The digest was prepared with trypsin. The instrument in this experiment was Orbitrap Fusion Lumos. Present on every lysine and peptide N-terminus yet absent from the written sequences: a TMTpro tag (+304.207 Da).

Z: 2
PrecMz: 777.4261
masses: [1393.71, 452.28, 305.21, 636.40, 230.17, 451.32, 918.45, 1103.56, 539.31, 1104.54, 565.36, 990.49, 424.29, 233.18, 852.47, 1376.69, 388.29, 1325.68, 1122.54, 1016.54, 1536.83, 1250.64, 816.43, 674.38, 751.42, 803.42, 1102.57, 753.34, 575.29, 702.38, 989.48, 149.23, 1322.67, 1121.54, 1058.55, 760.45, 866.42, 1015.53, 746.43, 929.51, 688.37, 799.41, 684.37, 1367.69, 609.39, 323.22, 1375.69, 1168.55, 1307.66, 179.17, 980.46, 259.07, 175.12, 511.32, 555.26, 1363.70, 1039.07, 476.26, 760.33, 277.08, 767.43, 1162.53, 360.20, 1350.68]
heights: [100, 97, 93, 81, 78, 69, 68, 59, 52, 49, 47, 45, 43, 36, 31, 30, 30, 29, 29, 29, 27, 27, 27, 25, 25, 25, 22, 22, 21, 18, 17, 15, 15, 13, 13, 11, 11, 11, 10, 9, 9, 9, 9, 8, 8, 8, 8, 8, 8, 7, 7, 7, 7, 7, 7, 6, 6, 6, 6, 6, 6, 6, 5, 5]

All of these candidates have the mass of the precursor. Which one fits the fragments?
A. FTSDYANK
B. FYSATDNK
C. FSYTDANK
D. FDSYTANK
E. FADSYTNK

Option: C; peptide: FSYTDANK. Matched b and y ions stand at 7 for A, 7 for B, 13 for C, 7 for D and 5 for E.

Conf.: almost certain
Peak labels: 451.32 (y(1)), 565.36 (y(2)), 636.40 (y(3)), 751.42 (y(4)), 852.47 (y(5)), 1015.53 (y(6)), 1102.57 (y(7)), 452.28 (b(1)), 539.31 (b(2)), 702.38 (b(3)), 803.42 (b(4)), 918.45 (b(5)), 989.48 (b(6)), 684.37 (b(3)-H2O), 424.29 (a(1)), 511.32 (a(2)), 674.38 (a(3)), 305.21 (intact tag)